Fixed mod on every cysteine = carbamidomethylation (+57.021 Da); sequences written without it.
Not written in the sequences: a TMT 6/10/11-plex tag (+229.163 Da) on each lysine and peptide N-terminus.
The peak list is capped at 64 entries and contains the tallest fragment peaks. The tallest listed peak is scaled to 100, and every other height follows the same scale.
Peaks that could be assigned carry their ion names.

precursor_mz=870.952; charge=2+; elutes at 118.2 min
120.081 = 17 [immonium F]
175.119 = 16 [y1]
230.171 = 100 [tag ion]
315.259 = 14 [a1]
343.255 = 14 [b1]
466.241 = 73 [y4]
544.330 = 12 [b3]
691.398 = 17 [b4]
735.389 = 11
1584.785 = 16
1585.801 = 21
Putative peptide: ISNFINELDSGFR - 0.90
Modified residues: only the fixed ones
Intensity explained: 85%
Bond coverage: 5 of 12
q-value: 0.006
Order taken from the database: S2-N3, I5-D9, S10-F12

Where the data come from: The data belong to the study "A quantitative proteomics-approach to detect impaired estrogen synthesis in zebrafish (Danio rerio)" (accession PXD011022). Species sampled: Danio rerio. Sample conditions: material: testis; time: 21 days exposure. The protease here was trypsin. The mass spectrometer used for acquisition was Q Exactive.